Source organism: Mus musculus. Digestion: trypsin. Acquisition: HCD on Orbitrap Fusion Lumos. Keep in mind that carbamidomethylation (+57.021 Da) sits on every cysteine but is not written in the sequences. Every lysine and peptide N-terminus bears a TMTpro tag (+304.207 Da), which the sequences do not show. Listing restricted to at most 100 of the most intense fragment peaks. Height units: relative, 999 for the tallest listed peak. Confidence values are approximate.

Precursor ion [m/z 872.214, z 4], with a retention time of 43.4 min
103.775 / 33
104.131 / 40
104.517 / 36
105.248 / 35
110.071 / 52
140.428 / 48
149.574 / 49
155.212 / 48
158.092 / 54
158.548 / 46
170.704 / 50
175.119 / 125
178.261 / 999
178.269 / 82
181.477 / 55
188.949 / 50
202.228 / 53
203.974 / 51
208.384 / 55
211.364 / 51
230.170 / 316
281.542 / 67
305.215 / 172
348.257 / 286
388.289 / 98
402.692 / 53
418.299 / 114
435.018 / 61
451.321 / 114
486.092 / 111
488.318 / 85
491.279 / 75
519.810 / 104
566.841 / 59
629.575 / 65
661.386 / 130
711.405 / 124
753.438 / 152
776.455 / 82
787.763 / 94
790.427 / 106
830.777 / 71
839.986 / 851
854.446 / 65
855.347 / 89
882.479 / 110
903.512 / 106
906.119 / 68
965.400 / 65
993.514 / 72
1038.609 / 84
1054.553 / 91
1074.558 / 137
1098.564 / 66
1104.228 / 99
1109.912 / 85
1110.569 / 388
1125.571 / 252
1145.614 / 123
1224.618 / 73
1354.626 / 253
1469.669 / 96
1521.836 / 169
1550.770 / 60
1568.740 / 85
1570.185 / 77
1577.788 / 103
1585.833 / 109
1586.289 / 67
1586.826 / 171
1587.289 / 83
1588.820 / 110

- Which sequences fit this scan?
  * ADKDYHFKVDNDENEHQLSLR (confident, 99%)

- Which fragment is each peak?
  110.071 Imm-H | 158.092 y1-17 | 175.119 y1 | 305.215 tag ion | 348.257 a1 | 488.318 y4 | 491.279 b2 | 519.810 b4^2 | 711.405 b10^3 | 753.438 y6 | 787.763 b12^3 | 830.777 b13^3 | 882.479 y7 | 1038.609 b4 | 1074.558 y15^2 | 1125.571 y9 | 1224.618 y17^2 | 1354.626 y11 | 1469.669 y12 | 1568.740 y13

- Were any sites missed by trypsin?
  Yes, 2: after K3 and K8.

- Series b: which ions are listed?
  b2, b4, b10, b12 and b13.